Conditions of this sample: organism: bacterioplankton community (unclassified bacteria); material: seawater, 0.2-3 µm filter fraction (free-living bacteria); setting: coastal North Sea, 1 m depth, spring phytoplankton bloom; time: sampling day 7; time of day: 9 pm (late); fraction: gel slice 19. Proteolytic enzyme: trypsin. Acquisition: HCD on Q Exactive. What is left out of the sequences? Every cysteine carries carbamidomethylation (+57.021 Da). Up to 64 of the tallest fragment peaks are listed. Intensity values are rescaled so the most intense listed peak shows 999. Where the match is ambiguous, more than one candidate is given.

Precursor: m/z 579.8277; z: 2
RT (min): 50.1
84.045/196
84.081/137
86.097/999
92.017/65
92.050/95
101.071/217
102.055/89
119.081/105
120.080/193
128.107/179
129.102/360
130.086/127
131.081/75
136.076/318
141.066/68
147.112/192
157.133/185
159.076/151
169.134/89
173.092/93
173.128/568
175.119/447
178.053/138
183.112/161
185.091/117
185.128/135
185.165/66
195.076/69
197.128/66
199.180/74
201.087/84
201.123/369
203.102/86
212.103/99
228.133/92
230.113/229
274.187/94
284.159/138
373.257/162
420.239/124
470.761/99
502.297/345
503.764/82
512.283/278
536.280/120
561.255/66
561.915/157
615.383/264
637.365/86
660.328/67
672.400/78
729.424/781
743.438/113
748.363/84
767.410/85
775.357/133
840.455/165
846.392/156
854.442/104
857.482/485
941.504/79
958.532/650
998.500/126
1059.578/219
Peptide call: VTTQNIEVVR 50%; alternatively VTTQNLEVVR 50%
Measured neutral mass: 1157.641 Da
Marked peaks (best match): 84.045 imm E-H2O; 86.097 imm L/I; 101.071 imm Q; 102.055 imm E; 173.128 a2; 175.119 y1; 183.112 b2-H2O; 185.091 internal TT-H2O; 201.123 b2; 203.102 internal TT; 212.103 internal TQ-H2O; 228.133 internal NI; 230.113 internal TQ; 274.187 y2; 284.159 b3-H2O; 373.257 y3; 420.239 y7-H2O++; 470.761 y8-H2O++; 502.297 y4; 615.383 y5; 729.424 y6; 840.455 y7-NH3; 857.482 y7; 941.504 y8-NH3; 958.532 y8; 1059.578 y9